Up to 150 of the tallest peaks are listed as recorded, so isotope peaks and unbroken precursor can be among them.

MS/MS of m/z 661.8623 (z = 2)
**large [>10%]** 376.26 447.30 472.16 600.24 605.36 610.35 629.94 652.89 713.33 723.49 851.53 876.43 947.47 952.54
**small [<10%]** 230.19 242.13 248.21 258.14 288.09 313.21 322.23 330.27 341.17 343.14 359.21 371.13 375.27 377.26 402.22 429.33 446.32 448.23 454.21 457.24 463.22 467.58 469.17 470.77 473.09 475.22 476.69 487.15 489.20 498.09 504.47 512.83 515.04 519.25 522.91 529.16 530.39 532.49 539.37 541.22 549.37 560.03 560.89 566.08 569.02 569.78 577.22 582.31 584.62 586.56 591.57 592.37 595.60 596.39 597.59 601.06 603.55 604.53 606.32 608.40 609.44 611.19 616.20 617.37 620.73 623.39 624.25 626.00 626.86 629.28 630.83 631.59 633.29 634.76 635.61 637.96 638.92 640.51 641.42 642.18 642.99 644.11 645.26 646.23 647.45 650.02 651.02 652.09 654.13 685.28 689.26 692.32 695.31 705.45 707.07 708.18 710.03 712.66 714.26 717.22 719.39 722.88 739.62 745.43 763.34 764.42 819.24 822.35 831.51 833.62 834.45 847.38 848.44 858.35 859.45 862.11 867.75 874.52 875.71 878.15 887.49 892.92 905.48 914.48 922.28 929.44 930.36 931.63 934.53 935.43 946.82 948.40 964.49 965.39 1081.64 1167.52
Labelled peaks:
mz,ion
359.21,y1-NH3
371.13,b4
376.26,y1
377.26,y1 13C
429.33,y2-H2O
447.30,y2
448.23,y2 13C
454.21,b5-H2O
472.16,b5
473.09,b5 13C
569.78,y8(2+)
582.31,b6-H2O
592.37,y3-H2O
600.24,b6
601.06,b6 13C
605.36,y9(2+)
610.35,y3
611.19,y3 13C
652.89,p-H2O(2+)
713.33,b7
714.26,b7 13C
723.49,y4
834.45,y5-NH3
851.53,y5
876.43,b8
947.47,b9
948.40,b9 13C
952.54,y6
Proposed peptide: [Acetyl]-AAGETQLYAK[TMT6plex]
P(correct): 99%
Close rivals: n/a
Modified residues: acetylation on the N-terminus and a TMT 6/10/11-plex tag on K10; Precursor error: +1.5 ppm; Share of listed intensity explained: 82%; Bond coverage: 8 of 9; Source protein: Ubiquitin-associated and SH3 domain-containing protein A (UBASH3A, P57075); Measured neutral mass: 1321.710 Da; Residues whose order the peaks leave open: G3-E4

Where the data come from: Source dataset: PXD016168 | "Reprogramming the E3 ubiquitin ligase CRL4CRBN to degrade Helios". Species: Homo sapiens. The sample: run type: fraction series; strain: Jurkat; material: cells; health: T-cell acute lymphoblastic leukemia cell line; time: 4 hours; tmt channels: vehicle (DMSO) x3, ALV1 1 µM, ALV2 1 µM; fraction: 1. The enzyme used for digestion was trypsin. Precursors were fragmented using CID; instrument: Orbitrap Fusion Lumos. Low-resolution MS/MS; allow 0.5 m/z on fragment masses.